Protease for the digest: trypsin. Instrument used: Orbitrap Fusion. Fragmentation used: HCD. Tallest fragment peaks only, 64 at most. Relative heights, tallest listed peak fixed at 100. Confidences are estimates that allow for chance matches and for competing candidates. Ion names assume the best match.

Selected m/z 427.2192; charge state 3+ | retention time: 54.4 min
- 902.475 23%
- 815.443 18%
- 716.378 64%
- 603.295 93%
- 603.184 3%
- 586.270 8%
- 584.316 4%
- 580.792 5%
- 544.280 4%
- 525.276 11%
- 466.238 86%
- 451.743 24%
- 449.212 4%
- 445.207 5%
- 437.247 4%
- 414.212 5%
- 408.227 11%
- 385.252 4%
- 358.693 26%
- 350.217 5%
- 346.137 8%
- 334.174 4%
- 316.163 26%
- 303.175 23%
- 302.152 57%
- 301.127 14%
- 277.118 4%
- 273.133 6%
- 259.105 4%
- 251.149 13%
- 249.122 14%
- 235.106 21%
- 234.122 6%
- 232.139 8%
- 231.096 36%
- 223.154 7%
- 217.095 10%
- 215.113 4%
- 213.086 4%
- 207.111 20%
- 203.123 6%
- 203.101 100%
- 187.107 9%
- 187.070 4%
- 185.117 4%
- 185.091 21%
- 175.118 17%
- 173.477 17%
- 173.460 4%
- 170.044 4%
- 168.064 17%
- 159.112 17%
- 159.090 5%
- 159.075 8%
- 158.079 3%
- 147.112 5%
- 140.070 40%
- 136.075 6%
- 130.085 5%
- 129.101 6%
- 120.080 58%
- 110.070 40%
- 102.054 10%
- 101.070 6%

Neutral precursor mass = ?
The neutral mass is 1278.636 Da, from (m/z − 1.00728) × 3.

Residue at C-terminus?
R (arginine).

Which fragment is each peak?
203.101 → a2
603.295 → y5
466.238 → y4
716.378 → y6
120.080 → imm F
302.152 → y5²⁺
110.070 → imm H
231.096 → b2
316.163 → int. FSV-H2O
358.693 → y6²⁺
451.743 → y8²⁺
902.475 → y8
303.175 → y3
235.106 → int. FS
207.111 → int. FS-CO
815.443 → y7
159.112 → int. SV-CO
175.118 → y1
249.122 → int. EF-CO
301.127 → int. HY
251.149 → int. LH
525.276 → y9²⁺
408.227 → y7²⁺
217.095 → int. FS-H2O
102.054 → imm E
187.107 → int. SV
586.270 → y5-NH3
232.139 → y2
223.154 → int. LH-CO
136.075 → imm Y
273.133 → int. HY-CO
350.217 → int. VLH
414.212 → int. LHY
580.792 → y10-H2O²⁺
215.113 → y2-NH3
334.174 → int. FSV
437.247 → int. SVLH
259.105 → int. EF-H2O
277.118 → int. EF
449.212 → y4-NH3
213.086 → b2-H2O

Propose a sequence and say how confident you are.
TEFSVLHYAGR (confident, 99%)

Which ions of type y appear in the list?
y1, y2, y3, y4, y5, y6, y7, y8 and y9.